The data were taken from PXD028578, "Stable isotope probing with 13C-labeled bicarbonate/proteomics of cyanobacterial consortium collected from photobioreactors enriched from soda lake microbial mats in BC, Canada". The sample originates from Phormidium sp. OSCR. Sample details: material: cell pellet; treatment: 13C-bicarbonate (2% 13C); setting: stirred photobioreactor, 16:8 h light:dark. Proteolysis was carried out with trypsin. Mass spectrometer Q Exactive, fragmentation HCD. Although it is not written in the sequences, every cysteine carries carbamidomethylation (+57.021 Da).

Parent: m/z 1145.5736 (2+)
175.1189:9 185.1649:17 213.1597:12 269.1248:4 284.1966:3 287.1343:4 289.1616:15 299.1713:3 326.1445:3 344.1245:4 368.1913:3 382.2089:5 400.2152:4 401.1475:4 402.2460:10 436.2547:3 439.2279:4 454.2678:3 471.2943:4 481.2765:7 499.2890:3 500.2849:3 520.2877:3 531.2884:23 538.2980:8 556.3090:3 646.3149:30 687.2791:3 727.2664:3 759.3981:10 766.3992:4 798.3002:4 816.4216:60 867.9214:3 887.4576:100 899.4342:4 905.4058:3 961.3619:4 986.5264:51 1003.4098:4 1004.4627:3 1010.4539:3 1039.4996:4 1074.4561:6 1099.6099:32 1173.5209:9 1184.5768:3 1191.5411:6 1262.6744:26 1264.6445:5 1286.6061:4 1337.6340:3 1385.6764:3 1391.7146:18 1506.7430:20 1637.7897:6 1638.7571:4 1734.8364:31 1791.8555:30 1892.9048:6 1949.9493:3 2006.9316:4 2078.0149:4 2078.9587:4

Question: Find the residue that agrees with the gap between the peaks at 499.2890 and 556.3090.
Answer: Gap: 57.0200 | Match: glycine (G) | Residue mass: 57.0215

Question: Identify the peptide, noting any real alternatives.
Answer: LVAGGTGPMDEYLVAGIDEINR 0.99

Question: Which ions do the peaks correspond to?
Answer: 175.1189 [y1]; 185.1649 [a2]; 213.1597 [b2]; 284.1966 [b3]; 287.1343 [internal-AGGT]; 289.1616 [y2]; 344.1245 [internal-PMD]; 401.1475 [internal-GPMD]; 402.2460 [y3]; 471.2943 [a6]; 481.2765 [b6-H2O]; 499.2890 [b6]; 531.2884 [y4]; 538.2980 [b7-H2O]; 556.3090 [b7]; 646.3149 [y5]; 759.3981 [y6]; 816.4216 [y7]; 867.9214 [y15²⁺]; 887.4576 [y8]; 899.4342 [b10]; 986.5264 [y9]; 1010.4539 [b11-H2O]; 1039.4996 [y20²⁺]; 1099.6099 [y10]; 1173.5209 [b12-H2O]; 1191.5411 [b12]; 1262.6744 [y11]; 1286.6061 [b13-H2O]; 1385.6764 [b14-H2O]; 1391.7146 [y12]; 1506.7430 [y13]; 1637.7897 [y14]; 1734.8364 [y15]; 1791.8555 [y16]; 1892.9048 [y17]; 2006.9316 [y19]

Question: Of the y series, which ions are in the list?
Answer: y1, y2, y3, y4, y5, y6, y7, y8, y9, y10, y11, y12, y13, y14, y15, y16, y17, y19 and y20.

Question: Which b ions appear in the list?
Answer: b2, b3, b6, b7, b10 and b12.